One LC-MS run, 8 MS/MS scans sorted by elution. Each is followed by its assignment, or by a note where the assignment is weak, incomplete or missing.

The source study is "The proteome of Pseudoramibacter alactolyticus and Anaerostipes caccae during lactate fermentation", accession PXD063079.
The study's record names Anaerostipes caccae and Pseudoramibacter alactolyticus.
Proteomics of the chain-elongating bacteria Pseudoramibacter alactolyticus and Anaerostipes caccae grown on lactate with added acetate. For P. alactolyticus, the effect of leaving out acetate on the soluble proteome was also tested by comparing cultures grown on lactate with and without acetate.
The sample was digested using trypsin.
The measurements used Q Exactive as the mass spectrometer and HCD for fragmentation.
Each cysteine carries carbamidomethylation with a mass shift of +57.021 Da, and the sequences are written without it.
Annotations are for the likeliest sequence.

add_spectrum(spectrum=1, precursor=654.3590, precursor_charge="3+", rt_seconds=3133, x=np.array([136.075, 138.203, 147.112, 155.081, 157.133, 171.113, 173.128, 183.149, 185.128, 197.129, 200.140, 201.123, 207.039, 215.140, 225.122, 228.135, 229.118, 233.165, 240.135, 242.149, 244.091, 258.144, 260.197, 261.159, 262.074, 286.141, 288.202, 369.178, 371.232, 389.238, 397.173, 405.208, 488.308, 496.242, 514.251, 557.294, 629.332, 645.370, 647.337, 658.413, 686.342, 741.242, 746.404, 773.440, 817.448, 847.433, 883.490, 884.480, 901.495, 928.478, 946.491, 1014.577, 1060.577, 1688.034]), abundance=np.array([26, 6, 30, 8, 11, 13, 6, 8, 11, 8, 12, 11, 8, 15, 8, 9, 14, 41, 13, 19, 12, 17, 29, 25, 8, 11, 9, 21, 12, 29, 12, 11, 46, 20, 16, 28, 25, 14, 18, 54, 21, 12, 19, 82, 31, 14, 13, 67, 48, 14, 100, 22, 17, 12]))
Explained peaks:
m/z 147.112: y1
m/z 171.113: int VA
m/z 201.123: int EV-CO
m/z 229.118: int EV
m/z 233.165: a2
m/z 240.135: int EK-H2O
m/z 242.149: int IQ
m/z 244.091: int QD
m/z 258.144: int EK
m/z 260.197: y2
m/z 261.159: b2
m/z 286.141: int DGI
m/z 371.232: y3-H2O
m/z 389.238: y3
m/z 488.308: y4
m/z 629.332: b5-H2O
m/z 647.337: b5
m/z 658.413: y6
m/z 746.404: b6
m/z 773.440: y7
m/z 817.448: b7
m/z 883.490: y8-H2O
m/z 884.480: y8-NH3
m/z 901.495: y8
m/z 928.478: b8-H2O
m/z 946.491: b8
m/z 1014.577: y9
Call: LFEKEVAEIQDGIVEIK picked at isotope +1
Reliability: almost certain, 99%
Not ruled out: none found
Monoisotopic mass: 1959.0565 Da
Protein match: Transcription termination/antitermination protein NusA (nusA, B0MD27)

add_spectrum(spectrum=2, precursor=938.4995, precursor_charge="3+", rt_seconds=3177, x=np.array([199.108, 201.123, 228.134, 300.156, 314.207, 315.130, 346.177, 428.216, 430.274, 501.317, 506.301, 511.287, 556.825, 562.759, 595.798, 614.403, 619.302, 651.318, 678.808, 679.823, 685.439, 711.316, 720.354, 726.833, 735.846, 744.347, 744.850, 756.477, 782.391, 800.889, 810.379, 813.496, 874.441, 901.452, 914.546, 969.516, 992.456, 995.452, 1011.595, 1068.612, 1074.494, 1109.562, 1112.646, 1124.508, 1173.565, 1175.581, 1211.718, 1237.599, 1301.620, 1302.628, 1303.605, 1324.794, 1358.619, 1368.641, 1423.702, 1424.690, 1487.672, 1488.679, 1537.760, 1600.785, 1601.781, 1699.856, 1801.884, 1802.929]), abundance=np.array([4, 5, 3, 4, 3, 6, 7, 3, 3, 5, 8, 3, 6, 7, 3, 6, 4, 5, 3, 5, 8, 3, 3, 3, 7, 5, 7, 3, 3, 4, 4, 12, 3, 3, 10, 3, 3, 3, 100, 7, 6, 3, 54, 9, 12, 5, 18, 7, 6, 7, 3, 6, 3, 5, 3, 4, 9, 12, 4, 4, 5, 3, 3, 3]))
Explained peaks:
m/z 199.108: int TP
m/z 201.123: int SI
m/z 228.134: int VQ
m/z 300.156: int GEL
m/z 314.207: int LVT
m/z 315.130: int QGE
m/z 346.177: b3-H2O
m/z 428.216: int QGEL
m/z 430.274: y4
m/z 501.317: y5
m/z 506.301: y11 2+
m/z 511.287: int PTGAAI
m/z 556.825: y12 2+
m/z 614.403: y6
m/z 651.318: b11 2+
m/z 679.823: b12 2+
m/z 685.439: y7
m/z 711.316: int PLHM[+15.9949]TD
m/z 735.846: b13-NH3 2+
m/z 744.347: b13 2+
m/z 744.850: b13 2+ isotope
m/z 756.477: y8
m/z 800.889: b14 2+
m/z 813.496: y9
m/z 914.546: y10
m/z 1011.595: y11
m/z 1074.494: b9
m/z 1109.562: b10-CH4SO
m/z 1112.646: y12
m/z 1173.565: b10
m/z 1211.718: y13
m/z 1301.620: b11
m/z 1302.628: b11 isotope
m/z 1324.794: y14
m/z 1487.672: b13
m/z 1488.679: b13 isotope
m/z 1600.785: b14
m/z 1601.781: b14 isotope
m/z 1699.856: b15
Call: YSIPLHM[+15.9949]TDVQGELVTPTGAAIAAAIR picked at isotope +2
Reliability: highly likely, 85%
Not ruled out: YSIPLH[+15.9949]MTDVQGELVTPTGAAIAAAIR picked at isotope +2, less likely, 10%; YSIP[+15.9949]LHMTDVQGELVTPTGAAIAAAIR picked at isotope +2, less likely, 5%
The site of the modification is ambiguous.
Monoisotopic mass: 2810.4637 Da
Protein match: Pyridinium-3,5-bisthiocarboxylic acid mononucleotide nickel insertion protein (larC, B0MEE6)

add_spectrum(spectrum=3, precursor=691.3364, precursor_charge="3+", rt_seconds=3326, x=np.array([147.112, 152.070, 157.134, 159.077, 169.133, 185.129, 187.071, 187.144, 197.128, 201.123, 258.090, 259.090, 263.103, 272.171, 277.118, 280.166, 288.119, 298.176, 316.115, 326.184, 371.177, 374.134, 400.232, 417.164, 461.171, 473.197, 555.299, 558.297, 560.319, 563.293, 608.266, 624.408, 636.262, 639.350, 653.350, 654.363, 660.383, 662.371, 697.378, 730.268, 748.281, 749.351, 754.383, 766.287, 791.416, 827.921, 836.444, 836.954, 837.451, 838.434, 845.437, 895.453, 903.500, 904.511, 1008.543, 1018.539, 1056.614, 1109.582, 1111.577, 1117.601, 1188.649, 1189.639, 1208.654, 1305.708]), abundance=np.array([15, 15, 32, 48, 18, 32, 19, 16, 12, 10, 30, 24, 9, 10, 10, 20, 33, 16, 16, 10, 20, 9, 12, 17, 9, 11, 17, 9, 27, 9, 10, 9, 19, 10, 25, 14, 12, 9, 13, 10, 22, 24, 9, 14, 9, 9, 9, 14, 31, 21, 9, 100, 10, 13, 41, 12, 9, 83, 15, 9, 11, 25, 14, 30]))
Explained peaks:
m/z 147.112: y1
m/z 159.077: b2
m/z 169.133: int PV-CO
m/z 187.071: int GE
m/z 197.128: int PV
m/z 201.123: int VT
m/z 263.103: int FD
m/z 277.118: int EF
m/z 280.166: int PVT-H2O
m/z 288.119: b3
m/z 298.176: int PVT
m/z 316.115: int GEE
m/z 417.164: b4
m/z 473.197: int GFMH
m/z 555.299: y9 2+
m/z 560.319: y4
m/z 653.350: y11 2+
m/z 748.281: b7-H2O
m/z 754.383: y13 2+
m/z 766.287: b7
m/z 827.921: y14 2+
m/z 838.434: y6
m/z 895.453: y7
m/z 1008.543: y8
m/z 1109.582: y9
m/z 1208.654: y10
m/z 1305.708: y11
Call: TGEEFDSPVTIGFMHYLK picked at isotope +1
Reliability: almost certain, 99%
Not ruled out: none found
Monoisotopic mass: 2069.9768 Da
Protein match: DNA-directed RNA polymerase subunit beta (rpoB, B0MHE5)

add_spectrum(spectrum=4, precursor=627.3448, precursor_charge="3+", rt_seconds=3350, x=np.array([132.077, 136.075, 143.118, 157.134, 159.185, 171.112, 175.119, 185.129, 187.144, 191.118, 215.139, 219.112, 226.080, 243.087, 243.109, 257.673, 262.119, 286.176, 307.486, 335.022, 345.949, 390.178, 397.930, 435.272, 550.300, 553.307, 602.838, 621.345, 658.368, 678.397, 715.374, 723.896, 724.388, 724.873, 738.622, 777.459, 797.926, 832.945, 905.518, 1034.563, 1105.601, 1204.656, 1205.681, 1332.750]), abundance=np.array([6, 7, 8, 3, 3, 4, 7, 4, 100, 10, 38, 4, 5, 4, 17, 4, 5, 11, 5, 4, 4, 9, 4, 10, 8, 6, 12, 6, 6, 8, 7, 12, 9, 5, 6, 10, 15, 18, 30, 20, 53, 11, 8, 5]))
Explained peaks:
m/z 143.118: int VA-CO
m/z 157.134: int LA-CO
m/z 171.112: int VA
m/z 175.119: y1
m/z 185.129: int LA
m/z 187.144: a2
m/z 191.118: int AF-CO
m/z 215.139: b2
m/z 219.112: int AF
m/z 243.109: int NQ
m/z 262.119: int FN
m/z 286.176: b3
m/z 390.178: int FNQ
m/z 435.272: y3
m/z 550.300: y4
m/z 553.307: y10 2+
m/z 602.838: y11 2+
m/z 678.397: y5
m/z 715.374: y13-NH3 2+
m/z 723.896: y13 2+
m/z 777.459: y6
m/z 832.945: y15 2+
m/z 905.518: y8
m/z 1034.563: y9
m/z 1105.601: y10
m/z 1204.656: y11
m/z 1332.750: y12
Call: TLAFNQVAEGAVKDFIR picked at isotope +1
Reliability: almost certain, 99%
Not ruled out: none found
Monoisotopic mass: 1877.9999 Da
Protein match: Fructose-6-phosphate aldolase (ANACAC_02723, B0MGK5)

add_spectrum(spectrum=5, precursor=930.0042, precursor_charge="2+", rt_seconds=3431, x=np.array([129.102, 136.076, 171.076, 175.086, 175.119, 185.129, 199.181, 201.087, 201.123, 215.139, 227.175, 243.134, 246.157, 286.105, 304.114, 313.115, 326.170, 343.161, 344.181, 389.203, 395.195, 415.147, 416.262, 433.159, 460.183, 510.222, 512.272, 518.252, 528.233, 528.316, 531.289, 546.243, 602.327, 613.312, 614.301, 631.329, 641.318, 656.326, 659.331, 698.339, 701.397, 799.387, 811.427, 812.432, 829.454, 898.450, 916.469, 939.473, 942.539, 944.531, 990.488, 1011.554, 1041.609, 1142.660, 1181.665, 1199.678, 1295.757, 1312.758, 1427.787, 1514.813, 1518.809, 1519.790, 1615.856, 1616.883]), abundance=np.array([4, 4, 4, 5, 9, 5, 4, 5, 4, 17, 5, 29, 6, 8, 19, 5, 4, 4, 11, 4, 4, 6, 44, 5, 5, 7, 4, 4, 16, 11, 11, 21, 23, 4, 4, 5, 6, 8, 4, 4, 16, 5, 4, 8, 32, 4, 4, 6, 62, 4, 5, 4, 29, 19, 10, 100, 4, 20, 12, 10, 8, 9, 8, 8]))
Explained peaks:
m/z 175.119: y1
m/z 185.129: int IA
m/z 201.123: int TV
m/z 215.139: a2
m/z 243.134: b2
m/z 246.157: y2
m/z 286.105: int TSD-H2O
m/z 304.114: int TSD
m/z 326.170: b3-H2O
m/z 343.161: int VADG
m/z 344.181: b3
m/z 416.262: y4
m/z 433.159: int ETSD
m/z 528.233: b5-H2O
m/z 531.289: y5
m/z 546.243: b5
m/z 602.327: y6
m/z 631.329: a6
m/z 641.318: b6-H2O
m/z 659.331: b6
m/z 698.339: b7-H2O
m/z 701.397: y7
m/z 799.387: b8-H2O
m/z 812.432: y8-NH3
m/z 829.454: y8
m/z 898.450: b9-H2O
m/z 916.469: b9
m/z 942.539: y9
m/z 1041.609: y10
m/z 1142.660: y11
m/z 1181.665: y12-H2O
m/z 1199.678: y12
m/z 1312.758: y13
m/z 1427.787: y14
m/z 1514.813: y15
m/z 1615.856: y16
Call: LETSDIGTVIQVADGIAR picked at isotope +1
Reliability: almost certain, 99%
Not ruled out: none found
Monoisotopic mass: 1856.9844 Da
Protein match: ATP synthase subunit alpha (atpA, B0MFM7)

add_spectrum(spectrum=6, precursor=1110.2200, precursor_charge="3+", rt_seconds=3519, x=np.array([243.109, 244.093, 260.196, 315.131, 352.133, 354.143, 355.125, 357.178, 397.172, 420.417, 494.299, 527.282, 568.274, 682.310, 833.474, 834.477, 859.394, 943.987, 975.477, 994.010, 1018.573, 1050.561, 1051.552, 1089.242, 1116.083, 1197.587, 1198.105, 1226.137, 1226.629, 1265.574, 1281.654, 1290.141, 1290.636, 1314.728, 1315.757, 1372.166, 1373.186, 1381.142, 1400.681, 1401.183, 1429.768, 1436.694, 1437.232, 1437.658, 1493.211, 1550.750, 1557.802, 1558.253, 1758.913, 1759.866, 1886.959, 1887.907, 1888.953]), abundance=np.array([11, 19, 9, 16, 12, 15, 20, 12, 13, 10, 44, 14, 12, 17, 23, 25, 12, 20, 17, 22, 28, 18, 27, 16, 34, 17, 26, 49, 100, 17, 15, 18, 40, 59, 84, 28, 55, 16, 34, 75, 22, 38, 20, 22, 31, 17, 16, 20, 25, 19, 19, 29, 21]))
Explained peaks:
m/z 243.109: int NAG
m/z 260.196: y2
m/z 315.131: int ENA
m/z 352.133: int GYM
m/z 357.178: int LEN
m/z 494.299: y4
m/z 527.282: b5
m/z 833.474: y7
m/z 834.477: y7 isotope
m/z 859.394: b8-NH3
m/z 994.010: y18 2+
m/z 1018.573: y9
m/z 1050.561: y19 2+
m/z 1116.083: y20 2+
m/z 1197.587: y21 2+
m/z 1290.636: y23 2+
m/z 1314.728: y12
m/z 1372.166: y24 2+
m/z 1400.681: y25 2+
m/z 1401.183: y25 2+ isotope
m/z 1429.768: y13
m/z 1493.211: y27 2+
m/z 1550.750: b14-H2O
m/z 1758.913: y16
m/z 1887.907: y17
Call: VLENAGYEGYMLVEAEQ[+0.9840]DPAKANPLEYALK picked at isotope +2
Reliability: more likely than not, 80%
Not ruled out: VLENAGYEGYMLVEAEQDPAKANPLEYALK picked at isotope +3, less likely, 10%
Deamidation and a 13C precursor both add about 1 Da.
Protein match: Inosose dehydratase (iolE, B0MFL3)

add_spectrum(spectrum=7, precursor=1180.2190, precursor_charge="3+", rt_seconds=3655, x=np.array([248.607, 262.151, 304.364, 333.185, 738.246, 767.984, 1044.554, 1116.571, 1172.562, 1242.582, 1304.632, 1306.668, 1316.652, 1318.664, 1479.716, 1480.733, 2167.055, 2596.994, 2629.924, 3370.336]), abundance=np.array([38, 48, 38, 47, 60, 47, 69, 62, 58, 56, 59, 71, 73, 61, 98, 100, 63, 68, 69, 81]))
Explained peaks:
m/z 262.151: y2
m/z 333.185: y3
m/z 1044.554: y10
m/z 1172.562: y22 2+
m/z 1316.652: y13
m/z 1479.716: y14
Call: WSTYEPEDQGVM[+15.9949]IAYASIYGNTENAANVLASR picked at isotope +2
Reliability: about even, 40%
Not ruled out: W[+15.9949]STYEPEDQGVMIAYASIYGNTENAANVLASR picked at isotope +2, less likely, 10%; other, about even, 50%
The site of the modification is ambiguous.

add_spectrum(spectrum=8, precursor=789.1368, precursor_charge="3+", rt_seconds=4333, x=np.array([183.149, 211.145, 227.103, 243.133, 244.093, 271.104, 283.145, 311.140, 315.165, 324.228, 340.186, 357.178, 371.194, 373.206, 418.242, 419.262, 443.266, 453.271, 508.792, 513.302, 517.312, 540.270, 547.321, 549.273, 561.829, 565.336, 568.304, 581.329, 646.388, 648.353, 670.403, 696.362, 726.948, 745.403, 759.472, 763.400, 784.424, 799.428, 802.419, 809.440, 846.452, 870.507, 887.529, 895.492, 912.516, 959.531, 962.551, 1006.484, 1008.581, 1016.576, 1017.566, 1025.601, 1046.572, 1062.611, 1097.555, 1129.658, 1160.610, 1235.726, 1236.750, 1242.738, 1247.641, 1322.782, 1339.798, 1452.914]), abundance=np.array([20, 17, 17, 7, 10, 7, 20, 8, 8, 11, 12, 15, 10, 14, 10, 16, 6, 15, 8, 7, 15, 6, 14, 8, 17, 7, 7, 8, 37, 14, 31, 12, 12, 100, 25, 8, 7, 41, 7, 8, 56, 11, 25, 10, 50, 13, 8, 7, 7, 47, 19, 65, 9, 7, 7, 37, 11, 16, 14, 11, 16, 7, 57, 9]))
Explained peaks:
m/z 183.149: int LP-CO
m/z 211.145: int LP
m/z 243.133: int LE
m/z 244.093: int QD
m/z 315.165: int ISN
m/z 324.228: int ILP
m/z 357.178: int IQD
m/z 371.194: int LEQ
m/z 419.262: y4
m/z 443.266: b4
m/z 453.271: int PILE
m/z 508.792: y9 2+
m/z 513.302: b9 2+
m/z 547.321: y5
m/z 561.829: b10 2+
m/z 565.336: y10 2+
m/z 581.329: int PILEQ
m/z 646.388: y6
m/z 670.403: y12 2+
m/z 726.948: y13 2+
m/z 759.472: y7
m/z 799.428: b7
m/z 870.507: y8-NH3
m/z 887.529: y8
m/z 895.492: b8-NH3
m/z 912.516: b8
m/z 1008.581: b9-NH3
m/z 1016.576: y9
m/z 1025.601: b9
m/z 1129.658: y10
m/z 1235.726: b11
m/z 1242.738: y11
m/z 1322.782: y12-NH3
m/z 1339.798: y12
Call: KISNIQDILPILEQIVQSGKK picked at isotope +1
Reliability: almost certain, 99%
Not ruled out: none found
Monoisotopic mass: 2363.3788 Da
Protein match: Chaperonin GroEL (groL, B0MGN8)